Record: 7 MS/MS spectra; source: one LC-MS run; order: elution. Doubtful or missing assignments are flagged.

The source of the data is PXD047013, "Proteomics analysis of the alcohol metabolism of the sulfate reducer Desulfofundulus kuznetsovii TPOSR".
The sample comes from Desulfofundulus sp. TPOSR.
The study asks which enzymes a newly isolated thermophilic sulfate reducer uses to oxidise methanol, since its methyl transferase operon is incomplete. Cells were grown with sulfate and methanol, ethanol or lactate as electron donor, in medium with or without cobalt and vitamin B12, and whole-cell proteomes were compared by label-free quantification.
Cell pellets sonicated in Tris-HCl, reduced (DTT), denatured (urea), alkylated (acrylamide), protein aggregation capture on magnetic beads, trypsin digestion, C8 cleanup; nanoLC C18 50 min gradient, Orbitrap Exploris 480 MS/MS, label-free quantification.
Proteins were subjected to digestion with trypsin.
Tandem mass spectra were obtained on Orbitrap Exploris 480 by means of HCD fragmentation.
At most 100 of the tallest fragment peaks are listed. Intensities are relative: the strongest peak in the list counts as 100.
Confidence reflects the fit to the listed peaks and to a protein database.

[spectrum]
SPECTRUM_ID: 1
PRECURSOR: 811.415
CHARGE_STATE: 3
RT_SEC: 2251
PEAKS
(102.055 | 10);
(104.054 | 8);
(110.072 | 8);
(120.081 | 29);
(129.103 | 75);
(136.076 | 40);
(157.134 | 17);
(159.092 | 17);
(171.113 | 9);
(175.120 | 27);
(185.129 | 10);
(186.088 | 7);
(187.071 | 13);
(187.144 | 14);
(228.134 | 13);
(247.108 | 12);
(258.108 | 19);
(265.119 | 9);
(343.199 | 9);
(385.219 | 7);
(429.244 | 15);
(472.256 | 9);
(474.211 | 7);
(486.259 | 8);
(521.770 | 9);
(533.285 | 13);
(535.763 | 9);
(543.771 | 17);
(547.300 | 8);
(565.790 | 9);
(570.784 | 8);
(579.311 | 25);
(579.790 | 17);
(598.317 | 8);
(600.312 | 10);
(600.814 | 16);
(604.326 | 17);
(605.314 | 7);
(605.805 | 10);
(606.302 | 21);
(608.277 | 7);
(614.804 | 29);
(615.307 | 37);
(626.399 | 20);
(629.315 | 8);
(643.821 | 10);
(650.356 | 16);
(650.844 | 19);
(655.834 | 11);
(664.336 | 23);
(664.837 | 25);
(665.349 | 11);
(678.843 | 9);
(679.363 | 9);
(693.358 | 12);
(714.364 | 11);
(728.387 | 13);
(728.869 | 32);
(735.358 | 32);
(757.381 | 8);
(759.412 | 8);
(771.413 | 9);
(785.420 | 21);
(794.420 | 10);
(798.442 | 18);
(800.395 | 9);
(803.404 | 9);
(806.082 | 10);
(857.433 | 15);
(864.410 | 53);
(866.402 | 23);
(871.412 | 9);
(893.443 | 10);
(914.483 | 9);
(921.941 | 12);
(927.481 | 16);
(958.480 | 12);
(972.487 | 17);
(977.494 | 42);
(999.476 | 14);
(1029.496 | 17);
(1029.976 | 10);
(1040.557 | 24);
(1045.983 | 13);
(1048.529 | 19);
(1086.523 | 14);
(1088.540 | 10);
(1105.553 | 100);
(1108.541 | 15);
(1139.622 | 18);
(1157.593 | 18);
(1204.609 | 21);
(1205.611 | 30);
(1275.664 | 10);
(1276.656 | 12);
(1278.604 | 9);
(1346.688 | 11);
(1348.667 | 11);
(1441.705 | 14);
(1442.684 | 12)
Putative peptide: AGTKAGNKGWDAAVGAIEMANLMR
Estimated confidence: 99%
Explained intensity: 46%
Identified fragments: {"175.12": "y1", "533.29": "y4", "604.33": "y5", "735.36": "y6", "864.41": "y7", "977.49": "y8", "1048.53": "y9", "1105.55": "y10", "1204.61": "y11", "1275.66": "y12", "1346.69": "y13", "429.24": "b5", "486.26": "b6", "600.31": "b7", "785.42": "b9", "1086.52": "b11", "543.77": "b11++", "1157.59": "b12", "614.80": "b13++", "664.34": "b14++", "1088.54": "y10-NH3", "629.32": "y12-H2O++", "664.84": "y13-H2O++", "665.35": "y13-NH3++", "1029.50": "y20-NH3++", "570.78": "b12-NH3++", "605.81": "b13-H2O++", "606.30": "b13-NH3++", "655.83": "b14-NH3++", "228.13": "AVG internal", "258.11": "DAA internal", "102.06": "Imm-E", "104.05": "Imm-M", "159.09": "Imm-W", "615.31": "b13++ isotope", "1205.61": "y11 isotope", "1276.66": "y12 isotope"}

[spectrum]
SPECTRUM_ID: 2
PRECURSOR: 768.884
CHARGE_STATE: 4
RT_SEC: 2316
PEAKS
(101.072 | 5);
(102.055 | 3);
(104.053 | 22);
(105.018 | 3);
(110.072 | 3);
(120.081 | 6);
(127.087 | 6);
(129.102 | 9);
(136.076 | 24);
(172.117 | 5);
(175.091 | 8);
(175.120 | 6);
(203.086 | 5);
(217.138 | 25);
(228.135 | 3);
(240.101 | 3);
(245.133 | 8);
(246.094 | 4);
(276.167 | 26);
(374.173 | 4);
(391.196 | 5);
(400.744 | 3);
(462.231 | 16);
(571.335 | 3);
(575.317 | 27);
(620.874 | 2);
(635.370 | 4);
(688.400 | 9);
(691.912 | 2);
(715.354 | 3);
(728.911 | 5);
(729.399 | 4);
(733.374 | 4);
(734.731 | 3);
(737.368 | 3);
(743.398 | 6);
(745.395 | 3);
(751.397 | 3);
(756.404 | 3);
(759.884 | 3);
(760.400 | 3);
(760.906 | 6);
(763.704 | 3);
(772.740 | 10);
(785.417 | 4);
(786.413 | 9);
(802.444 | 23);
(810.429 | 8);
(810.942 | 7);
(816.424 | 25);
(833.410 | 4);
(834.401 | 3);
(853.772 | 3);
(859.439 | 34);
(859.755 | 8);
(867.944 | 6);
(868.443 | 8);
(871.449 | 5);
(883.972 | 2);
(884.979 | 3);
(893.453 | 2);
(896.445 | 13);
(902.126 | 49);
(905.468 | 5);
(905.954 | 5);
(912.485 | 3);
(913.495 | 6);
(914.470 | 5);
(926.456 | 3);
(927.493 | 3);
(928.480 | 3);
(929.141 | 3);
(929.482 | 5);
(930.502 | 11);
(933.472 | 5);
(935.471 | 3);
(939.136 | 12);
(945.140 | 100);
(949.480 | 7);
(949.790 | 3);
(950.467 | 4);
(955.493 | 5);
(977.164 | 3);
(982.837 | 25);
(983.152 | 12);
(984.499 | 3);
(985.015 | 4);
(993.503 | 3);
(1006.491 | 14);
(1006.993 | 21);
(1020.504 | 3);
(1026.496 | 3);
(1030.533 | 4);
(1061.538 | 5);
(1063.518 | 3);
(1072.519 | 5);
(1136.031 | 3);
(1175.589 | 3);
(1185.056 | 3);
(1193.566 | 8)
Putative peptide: AMAEALRQGKLGVMDYYNMQNLLADTR
Estimated confidence: 99%
Explained intensity: 39%
Identified fragments: {"175.12": "y1", "276.17": "y2", "391.20": "y3", "462.23": "y4", "575.32": "y5", "688.40": "y6", "802.44": "y7", "930.50": "y8", "1061.54": "y9", "1175.59": "y10", "203.09": "b2", "743.40": "b7", "871.45": "b8", "928.48": "b9", "786.41": "b15++", "867.94": "b16++", "949.48": "b17++", "1006.49": "b18++", "1136.03": "b20++", "833.41": "b22+++", "374.17": "y3-NH3", "785.42": "y7-NH3", "912.49": "y8-H2O", "859.44": "b16-NH3++", "175.09": "a2", "101.07": "Imm-Q", "102.06": "Imm-E", "104.05": "Imm-M", "136.08": "Imm-Y", "868.44": "b16++ isotope", "1006.99": "b18++ isotope"}

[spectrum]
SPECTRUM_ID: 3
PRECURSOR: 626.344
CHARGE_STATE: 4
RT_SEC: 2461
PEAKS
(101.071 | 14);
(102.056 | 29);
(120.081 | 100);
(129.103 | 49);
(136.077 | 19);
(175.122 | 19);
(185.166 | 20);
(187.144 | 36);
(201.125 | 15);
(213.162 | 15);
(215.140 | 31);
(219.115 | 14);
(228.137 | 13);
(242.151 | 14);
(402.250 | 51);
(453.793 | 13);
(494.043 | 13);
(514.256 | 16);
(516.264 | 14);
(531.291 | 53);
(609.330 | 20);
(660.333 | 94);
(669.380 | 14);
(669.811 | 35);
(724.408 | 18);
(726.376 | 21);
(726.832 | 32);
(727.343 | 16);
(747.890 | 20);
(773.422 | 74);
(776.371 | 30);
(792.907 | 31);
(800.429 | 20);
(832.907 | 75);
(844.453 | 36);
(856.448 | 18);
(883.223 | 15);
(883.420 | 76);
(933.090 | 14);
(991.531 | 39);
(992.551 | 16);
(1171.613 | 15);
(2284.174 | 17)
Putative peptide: LKNMVTTPGGTAIAGVFALEEGGLR
Estimated confidence: 90%
Explained intensity: 48%
Identified fragments: {"175.12": "y1", "402.25": "y4", "531.29": "y5", "660.33": "y6", "773.42": "y7", "844.45": "y8", "991.53": "y9", "1171.61": "b12", "514.26": "y5-NH3", "800.43": "y17-H2O++", "669.38": "b6-H2O", "201.13": "VT internal", "219.12": "FA internal", "228.14": "AGV internal", "242.15": "IAG internal", "102.06": "Imm-E", "120.08": "Imm-F"}

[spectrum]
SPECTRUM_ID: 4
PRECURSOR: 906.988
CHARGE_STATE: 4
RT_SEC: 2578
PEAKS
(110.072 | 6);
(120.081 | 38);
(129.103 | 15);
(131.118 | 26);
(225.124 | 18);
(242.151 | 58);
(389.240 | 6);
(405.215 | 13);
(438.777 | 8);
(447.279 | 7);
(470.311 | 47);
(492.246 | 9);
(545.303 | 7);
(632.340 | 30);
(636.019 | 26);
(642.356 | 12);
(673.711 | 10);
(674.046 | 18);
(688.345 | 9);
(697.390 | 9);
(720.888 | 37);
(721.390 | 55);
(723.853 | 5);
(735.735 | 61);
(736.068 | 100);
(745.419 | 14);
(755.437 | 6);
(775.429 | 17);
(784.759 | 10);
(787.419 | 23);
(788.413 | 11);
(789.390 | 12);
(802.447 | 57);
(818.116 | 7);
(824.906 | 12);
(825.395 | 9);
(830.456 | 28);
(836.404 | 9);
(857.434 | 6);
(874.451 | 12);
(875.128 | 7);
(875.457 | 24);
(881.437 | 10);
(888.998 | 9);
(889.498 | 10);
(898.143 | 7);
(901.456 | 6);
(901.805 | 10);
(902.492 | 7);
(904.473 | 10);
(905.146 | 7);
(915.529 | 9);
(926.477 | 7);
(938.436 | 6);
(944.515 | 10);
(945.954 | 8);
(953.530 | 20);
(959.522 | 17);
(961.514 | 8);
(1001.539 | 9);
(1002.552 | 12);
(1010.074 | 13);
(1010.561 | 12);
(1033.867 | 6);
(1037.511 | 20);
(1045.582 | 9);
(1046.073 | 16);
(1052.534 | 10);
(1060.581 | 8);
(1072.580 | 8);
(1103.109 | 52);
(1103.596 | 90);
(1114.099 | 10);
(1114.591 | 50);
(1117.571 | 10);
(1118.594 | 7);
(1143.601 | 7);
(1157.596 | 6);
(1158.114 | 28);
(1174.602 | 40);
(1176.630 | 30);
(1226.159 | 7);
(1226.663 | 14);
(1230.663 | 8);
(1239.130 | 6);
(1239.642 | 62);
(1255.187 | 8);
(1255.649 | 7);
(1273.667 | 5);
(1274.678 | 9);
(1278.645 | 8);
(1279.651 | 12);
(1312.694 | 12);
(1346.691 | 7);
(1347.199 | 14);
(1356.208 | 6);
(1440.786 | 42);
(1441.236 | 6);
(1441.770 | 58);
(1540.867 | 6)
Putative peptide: RAVILSHVYQRPEVQEIADFVGDSLGLSQQAAK
Estimated confidence: 99%
Explained intensity: 41%
Identified fragments: {"545.30": "y5", "632.34": "y6", "745.42": "y7", "802.45": "y8", "915.53": "y9", "1002.55": "y10", "1117.57": "y11", "1174.60": "y12", "1273.67": "y13", "389.24": "b7++", "438.78": "b8++", "775.43": "b13++", "889.00": "b15++", "953.53": "b16++", "636.02": "b16+++", "1010.07": "b17++", "673.71": "b17+++", "1045.58": "b18++", "697.39": "b18+++", "1103.11": "b19++", "735.74": "b19+++", "1176.63": "b20++", "784.76": "b20+++", "1226.16": "b21++", "875.13": "b23+++", "129.10": "y1-H2O", "1157.60": "y12-NH3", "1255.65": "y13-H2O", "944.52": "b16-H2O++", "1001.54": "b17-NH3++", "1346.69": "b24-H2O++", "1347.20": "b24-NH3++", "902.49": "prec-H2O++++", "110.07": "Imm-H", "120.08": "Imm-F", "674.05": "b17+++ isotope", "736.07": "b19+++ isotope", "889.50": "b15++ isotope", "1226.66": "b21++ isotope"}

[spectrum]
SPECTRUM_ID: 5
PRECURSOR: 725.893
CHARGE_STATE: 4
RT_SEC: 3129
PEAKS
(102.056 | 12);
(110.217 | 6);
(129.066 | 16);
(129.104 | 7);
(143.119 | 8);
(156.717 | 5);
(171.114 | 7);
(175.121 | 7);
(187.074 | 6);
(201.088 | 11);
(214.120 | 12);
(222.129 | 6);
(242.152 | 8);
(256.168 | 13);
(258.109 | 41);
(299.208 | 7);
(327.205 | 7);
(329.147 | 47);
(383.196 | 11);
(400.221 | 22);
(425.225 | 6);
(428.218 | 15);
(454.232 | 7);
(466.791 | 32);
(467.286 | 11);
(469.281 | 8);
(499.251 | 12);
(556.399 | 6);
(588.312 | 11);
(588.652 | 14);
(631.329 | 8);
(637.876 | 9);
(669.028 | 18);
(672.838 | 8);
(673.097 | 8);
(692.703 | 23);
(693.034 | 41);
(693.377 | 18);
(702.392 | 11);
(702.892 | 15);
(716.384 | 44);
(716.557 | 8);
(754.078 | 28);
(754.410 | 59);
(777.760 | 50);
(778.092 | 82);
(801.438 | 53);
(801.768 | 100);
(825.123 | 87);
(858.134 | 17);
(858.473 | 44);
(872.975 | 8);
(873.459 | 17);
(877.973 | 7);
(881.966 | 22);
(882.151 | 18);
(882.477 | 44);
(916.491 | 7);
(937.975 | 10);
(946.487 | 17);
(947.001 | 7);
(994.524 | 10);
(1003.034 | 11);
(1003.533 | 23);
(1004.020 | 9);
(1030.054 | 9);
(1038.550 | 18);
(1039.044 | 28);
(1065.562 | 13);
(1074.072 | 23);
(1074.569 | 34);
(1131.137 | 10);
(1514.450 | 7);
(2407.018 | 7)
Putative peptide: AGEAVAAALAALEPFDERADFLRELVR
Estimated confidence: 99%
Explained intensity: 85%
Identified fragments: {"175.12": "y1", "466.79": "y7++", "637.88": "y10++", "702.39": "y11++", "881.97": "y14++", "588.31": "y14+++", "946.49": "y15++", "631.33": "y15+++", "1003.03": "y16++", "669.03": "y16+++", "1038.55": "y17++", "692.70": "y17+++", "1074.07": "y18++", "716.38": "y18+++", "754.08": "y19+++", "777.76": "y20+++", "801.44": "y21+++", "825.12": "y22+++", "858.13": "y23+++", "129.07": "b2", "258.11": "b3", "329.15": "b4", "428.22": "b5", "499.25": "b6", "754.41": "b9", "693.38": "y11-H2O++", "872.98": "y14-H2O++", "873.46": "y14-NH3++", "937.98": "y15-NH3++", "994.52": "y16-NH3++", "1030.05": "y17-NH3++", "1065.56": "y18-NH3++", "400.22": "a5", "143.12": "AV-CO internal", "171.11": "AV internal", "187.07": "GE internal", "201.09": "EA internal", "214.12": "AAA internal", "242.15": "AVA internal", "256.17": "AAL internal", "327.21": "AAAL internal", "102.06": "Imm-E", "588.65": "y14+++ isotope", "693.03": "y17+++ isotope", "702.89": "y11++ isotope", "778.09": "y20+++ isotope", "801.77": "y21+++ isotope", "858.47": "y23+++ isotope", "1003.53": "y16++ isotope", "1039.04": "y17++ isotope", "1074.57": "y18++ isotope"}

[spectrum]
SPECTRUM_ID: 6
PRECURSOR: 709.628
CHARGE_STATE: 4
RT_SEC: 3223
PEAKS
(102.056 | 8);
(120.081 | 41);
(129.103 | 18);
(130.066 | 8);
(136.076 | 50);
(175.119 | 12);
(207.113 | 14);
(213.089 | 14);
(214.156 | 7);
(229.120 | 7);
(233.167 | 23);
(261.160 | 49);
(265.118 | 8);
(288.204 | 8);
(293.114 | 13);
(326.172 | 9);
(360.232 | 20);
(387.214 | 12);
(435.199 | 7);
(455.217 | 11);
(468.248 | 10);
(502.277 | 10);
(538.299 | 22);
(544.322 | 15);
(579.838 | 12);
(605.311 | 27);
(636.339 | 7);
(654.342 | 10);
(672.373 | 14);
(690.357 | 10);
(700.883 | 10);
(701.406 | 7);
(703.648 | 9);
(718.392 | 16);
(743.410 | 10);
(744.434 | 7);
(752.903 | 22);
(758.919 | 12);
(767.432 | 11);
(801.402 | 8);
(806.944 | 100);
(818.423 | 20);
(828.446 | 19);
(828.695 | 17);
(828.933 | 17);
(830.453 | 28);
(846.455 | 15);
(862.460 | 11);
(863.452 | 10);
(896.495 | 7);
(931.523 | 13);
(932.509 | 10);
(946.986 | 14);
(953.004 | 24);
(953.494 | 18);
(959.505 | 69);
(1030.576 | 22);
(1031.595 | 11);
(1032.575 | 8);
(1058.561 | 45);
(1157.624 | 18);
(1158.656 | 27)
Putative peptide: QIKDWFIYEPDLEKAIQLGMELR
Estimated confidence: 90%
Explained intensity: 51%
Identified fragments: {"175.12": "y1", "288.20": "y2", "605.31": "y5", "718.39": "y6", "846.46": "y7", "1030.58": "y9", "579.84": "y10++", "806.94": "y14++", "538.30": "y14+++", "953.00": "y16++", "818.42": "b6", "828.45": "y7-H2O", "862.46": "y15-H2O++", "468.25": "b4-NH3", "801.40": "b6-NH3", "214.16": "a2", "213.09": "PD internal", "229.12": "DL internal", "233.17": "FI-CO internal", "261.16": "FI internal", "265.12": "YE-CO internal", "293.11": "YE internal", "326.17": "PDL internal", "455.22": "EPDL internal", "102.06": "Imm-E", "120.08": "Imm-F", "136.08": "Imm-Y"}

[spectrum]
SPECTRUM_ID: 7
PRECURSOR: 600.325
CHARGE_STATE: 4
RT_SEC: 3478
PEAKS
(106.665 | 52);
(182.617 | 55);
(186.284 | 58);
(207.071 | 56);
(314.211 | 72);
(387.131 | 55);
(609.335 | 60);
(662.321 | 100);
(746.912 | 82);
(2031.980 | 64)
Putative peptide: YVRQDLMGITREDLVYSIAR
Estimated confidence: 60%
Other possibilities: other (40%)
Identified fragments: {"609.34": "y5", "746.91": "y13++", "662.32": "b5"}